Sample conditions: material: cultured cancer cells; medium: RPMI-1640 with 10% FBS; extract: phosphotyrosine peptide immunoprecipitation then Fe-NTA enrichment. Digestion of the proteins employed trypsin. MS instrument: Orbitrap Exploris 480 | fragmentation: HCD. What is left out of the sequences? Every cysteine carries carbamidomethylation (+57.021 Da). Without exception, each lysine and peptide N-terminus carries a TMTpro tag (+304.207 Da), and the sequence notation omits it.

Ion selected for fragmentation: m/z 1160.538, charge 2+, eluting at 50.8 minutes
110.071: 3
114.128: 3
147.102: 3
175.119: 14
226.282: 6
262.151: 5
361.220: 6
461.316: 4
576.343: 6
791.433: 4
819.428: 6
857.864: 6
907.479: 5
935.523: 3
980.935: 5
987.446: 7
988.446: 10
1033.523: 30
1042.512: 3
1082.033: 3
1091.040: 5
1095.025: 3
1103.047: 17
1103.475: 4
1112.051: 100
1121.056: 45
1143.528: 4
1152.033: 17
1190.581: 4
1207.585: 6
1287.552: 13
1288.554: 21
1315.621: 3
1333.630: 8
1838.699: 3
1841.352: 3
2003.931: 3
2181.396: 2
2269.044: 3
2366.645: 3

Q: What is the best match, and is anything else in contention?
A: RDNEVDGQDY[Phospho]HFVVSR (0.99)

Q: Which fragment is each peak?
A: 1033.523 b6, 1288.554 y10 iso1, 1152.033 prec-NH3++, 175.119 y1, 1287.552 y10, 1333.630 b9, 987.446 y7, 361.220 y3, 576.343 b2, 819.428 b4, 262.151 y2, 791.433 a4, 461.316 b1, 1315.621 b9-H2O, 110.071 immonium H